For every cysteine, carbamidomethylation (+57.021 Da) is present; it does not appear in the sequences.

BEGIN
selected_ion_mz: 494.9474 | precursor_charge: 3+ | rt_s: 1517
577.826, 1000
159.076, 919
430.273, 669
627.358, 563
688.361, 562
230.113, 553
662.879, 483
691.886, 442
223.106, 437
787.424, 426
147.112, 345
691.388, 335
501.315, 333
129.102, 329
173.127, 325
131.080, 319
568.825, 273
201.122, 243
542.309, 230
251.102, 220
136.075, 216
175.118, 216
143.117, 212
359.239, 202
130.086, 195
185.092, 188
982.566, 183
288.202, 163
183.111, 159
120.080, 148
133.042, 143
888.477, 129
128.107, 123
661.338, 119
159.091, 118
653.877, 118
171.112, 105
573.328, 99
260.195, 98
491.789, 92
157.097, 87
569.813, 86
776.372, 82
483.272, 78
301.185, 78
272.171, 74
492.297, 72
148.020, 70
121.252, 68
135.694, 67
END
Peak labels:
  147.112 y1
  260.195 y2
  982.566 y9
  491.789 y9 2+
  542.309 y10 2+
  577.826 y11 2+
  627.358 y12 2+
  662.879 y13 2+
  691.388 y14 2+
  159.076 b2
  230.113 b3
  129.102 y1-H2O
  130.086 y1-NH3
  483.272 y9-NH3 2+
  568.825 y11-H2O 2+
  653.877 y13-H2O 2+
  131.080 a2
  143.117 int(AV-CO)
  157.097 int(VG)
  171.112 int(AV)
  173.127 int(SL-CO)
  183.111 int(SL-H2O)
  201.122 int(SL)
  691.886 y14 2+ iso1
Peptide call: TGAVATPRPEVGSLK (confidence 0.99)
Precursor error: +0.1 ppm | Matched intensity: 60% | Backbone bonds with an ion: 8 of 14 | Order not shown by the fragments: P7-S13

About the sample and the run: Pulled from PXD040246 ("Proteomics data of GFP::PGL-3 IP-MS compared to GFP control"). Origin (species): Caenorhabditis elegans. Conditions of this sample: material: embryos; treatment: heat stress (26 °C); extract: GFP-Trap immunoprecipitation. Protease used: trypsin. Which instrument and fragmentation? Orbitrap Exploris 480 and HCD.